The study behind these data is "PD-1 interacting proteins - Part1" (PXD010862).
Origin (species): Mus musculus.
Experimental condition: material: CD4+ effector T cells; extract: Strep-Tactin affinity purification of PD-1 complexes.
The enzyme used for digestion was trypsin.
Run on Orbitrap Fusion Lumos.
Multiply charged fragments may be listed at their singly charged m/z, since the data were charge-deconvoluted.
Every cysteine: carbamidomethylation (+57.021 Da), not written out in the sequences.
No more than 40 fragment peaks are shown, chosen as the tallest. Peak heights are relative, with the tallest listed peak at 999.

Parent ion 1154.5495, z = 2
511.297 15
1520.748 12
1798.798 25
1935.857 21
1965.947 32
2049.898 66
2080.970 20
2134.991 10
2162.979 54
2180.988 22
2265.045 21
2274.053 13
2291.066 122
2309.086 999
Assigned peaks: 511.297: y4 | 1520.748: y13
Assignment: VEDMAELTCLNEASVLHNLK with a sodium ion in place of a proton (+21.982 Da); the site is not settled
Conf.: 0.40
Measured neutral mass: 2307.084 Da